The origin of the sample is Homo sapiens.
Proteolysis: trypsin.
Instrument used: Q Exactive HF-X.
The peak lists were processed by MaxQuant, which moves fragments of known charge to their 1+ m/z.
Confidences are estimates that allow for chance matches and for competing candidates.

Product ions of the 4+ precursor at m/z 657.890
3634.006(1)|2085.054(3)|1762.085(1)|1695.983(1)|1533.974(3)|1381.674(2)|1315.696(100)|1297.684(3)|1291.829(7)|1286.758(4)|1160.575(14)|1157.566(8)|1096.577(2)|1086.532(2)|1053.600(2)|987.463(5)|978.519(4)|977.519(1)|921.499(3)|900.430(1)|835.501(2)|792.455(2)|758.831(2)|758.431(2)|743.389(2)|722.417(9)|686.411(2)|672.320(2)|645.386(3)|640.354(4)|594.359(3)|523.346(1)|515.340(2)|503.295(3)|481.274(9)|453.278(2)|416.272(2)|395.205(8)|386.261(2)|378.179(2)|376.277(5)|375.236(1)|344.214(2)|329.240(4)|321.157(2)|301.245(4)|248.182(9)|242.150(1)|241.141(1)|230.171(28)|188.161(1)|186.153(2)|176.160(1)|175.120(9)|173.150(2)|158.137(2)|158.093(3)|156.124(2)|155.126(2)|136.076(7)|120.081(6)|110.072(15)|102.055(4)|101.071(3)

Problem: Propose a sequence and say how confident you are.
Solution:
#1 (tmt)-NHIQLVK(tmt)LQVEEVHQLSR [99%]

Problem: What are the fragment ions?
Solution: Imm-Q at 101.071; Imm-E at 102.055; Imm-H at 110.072; y1-NH3+ at 158.093; y1+ at 175.120; whole tag at 230.171; b2++ at 241.141; b1+ at 344.214; y3+ at 375.236; a2+ at 453.278; b2+ at 481.274; y4+ at 503.295; b3+ at 594.359; y5+ at 640.354; b4+ at 722.417; b5+ at 835.501; y9+ at 1096.577; b7+ at 1291.829